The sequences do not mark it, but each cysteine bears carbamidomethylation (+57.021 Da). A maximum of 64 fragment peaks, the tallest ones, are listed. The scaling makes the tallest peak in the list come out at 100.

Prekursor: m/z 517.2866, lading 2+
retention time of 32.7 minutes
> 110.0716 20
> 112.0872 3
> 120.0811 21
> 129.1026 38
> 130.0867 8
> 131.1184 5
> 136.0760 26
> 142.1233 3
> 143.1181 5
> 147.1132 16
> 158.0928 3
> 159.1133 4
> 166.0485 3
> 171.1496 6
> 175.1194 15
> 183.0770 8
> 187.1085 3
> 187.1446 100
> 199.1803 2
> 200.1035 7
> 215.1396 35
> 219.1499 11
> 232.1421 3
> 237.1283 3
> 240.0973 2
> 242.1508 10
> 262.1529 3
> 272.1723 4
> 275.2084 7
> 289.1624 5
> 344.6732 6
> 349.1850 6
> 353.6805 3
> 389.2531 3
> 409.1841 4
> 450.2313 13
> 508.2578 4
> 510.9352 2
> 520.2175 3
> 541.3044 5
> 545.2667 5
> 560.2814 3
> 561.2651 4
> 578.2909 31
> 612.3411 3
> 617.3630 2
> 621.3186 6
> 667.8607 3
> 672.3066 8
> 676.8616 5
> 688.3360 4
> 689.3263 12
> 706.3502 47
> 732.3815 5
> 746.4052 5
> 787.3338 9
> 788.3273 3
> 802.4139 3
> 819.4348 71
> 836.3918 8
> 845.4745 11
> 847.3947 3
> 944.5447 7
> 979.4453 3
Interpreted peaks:
mz,ion
175.1194,y1
262.1529,y2
349.1850,y3
450.2313,y4
578.2909,y5
706.3502,y6
353.6805,y6(2+)
819.4348,y7
215.1396,b2
158.0928,y1-NH3
560.2814,y5-H2O
561.2651,y5-NH3
688.3360,y6-H2O
689.3263,y6-NH3
344.6732,y6-H2O(2+)
802.4139,y7-NH3
187.1446,a2
242.1508,internal IQ
112.0872,imm R-NH3
First choice: TIIQQTSSR
Assignment confidence: 99%
Calculated monoisotopic mass: 1032.5564 Da; Precursor error: +2.2 ppm; Cleavages seen: 7 of 8; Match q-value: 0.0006; Precursor neutral mass: 1032.559 Da; Residues the ladder does not order: T1-I2
Probable co-eluting peptide: AQEAAHVVEDQVKK [z=3] - y1 147.1132, b2 200.1035, y2 275.2084, y5 617.3630, y6 746.4052, y7 845.4745, y8 944.5447

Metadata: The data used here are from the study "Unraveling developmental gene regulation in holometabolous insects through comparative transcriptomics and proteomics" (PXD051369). The origin of the sample is Bombyx mori. Recorded for this sample: material: whole animal; time: pupa, day 3 post-pupation; stage: pupa. Protein cleavage by trypsin. For these measurements the instrument was Orbitrap Exploris 480 and fragmentation was done by HCD.